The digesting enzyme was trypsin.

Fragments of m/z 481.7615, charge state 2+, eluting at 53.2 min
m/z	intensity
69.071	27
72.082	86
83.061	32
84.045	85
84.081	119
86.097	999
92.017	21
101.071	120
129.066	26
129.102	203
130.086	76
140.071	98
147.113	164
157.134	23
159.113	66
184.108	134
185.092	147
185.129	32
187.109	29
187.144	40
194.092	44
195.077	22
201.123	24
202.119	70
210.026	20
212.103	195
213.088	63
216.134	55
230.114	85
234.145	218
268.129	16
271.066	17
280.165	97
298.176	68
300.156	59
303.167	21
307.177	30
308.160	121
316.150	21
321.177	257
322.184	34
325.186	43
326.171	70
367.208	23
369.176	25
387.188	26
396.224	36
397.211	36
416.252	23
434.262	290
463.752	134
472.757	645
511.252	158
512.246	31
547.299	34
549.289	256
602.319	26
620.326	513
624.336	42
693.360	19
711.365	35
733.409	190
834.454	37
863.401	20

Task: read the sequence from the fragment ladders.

The precursor at m/z 481.7615 with charge 2+ has a neutral mass of 961.508 Da.

Reading from the C-terminal end, the y series starts at water plus a proton (19.018):
y1 147.113: +128.095 = K
y2 234.145: +87.032 = S
y3 321.177: +87.032 = S
y4 434.262: +113.085 = L/I
y5 549.289: +115.027 = D
y6 620.326: +71.037 = A
y7 733.409: +113.083 = L/I
y8 834.454: +101.045 = T
Whole peptide (MH+) minus the last y ion: 128.06 = Q

Match: QTIADLSSK, calculated mass 961.508 Da. Note that the steps do not separate L from I.

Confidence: confident
Marked peaks: y1 at 147.113 | y2 at 234.145 | y3 at 321.177 | y4 at 434.262 | y5 at 549.289 | y6 at 620.326 | y7 at 733.409 | y7 2+ at 367.208 | y8 at 834.454 | b2 at 230.114 | y1-H2O at 129.102 | y1-NH3 at 130.086 | y2-H2O at 216.134 | y3-H2O at 303.167 | y4-H2O at 416.252 | y6-H2O at 602.319 | b2-H2O at 212.103 | b2-NH3 at 213.088 | b3-H2O at 325.186 | b3-NH3 at 326.171 | b4-H2O at 396.224 | b4-NH3 at 397.211 | b5-H2O at 511.252 | b6-H2O at 624.336 | b7-H2O at 711.365 | a1 at 101.071 | a2 at 202.119 | prec-H2O 2+ at 472.757 | internal-IA-CO at 157.134 | internal-IA at 185.129 | internal-LS at 201.123 | internal-IAD at 300.156 | internal-DLS at 316.150 | internal-ADLS at 387.188 | Imm-Q-NH3 at 84.045 | Imm-K-NH3 at 84.081 | Imm-L/I at 86.097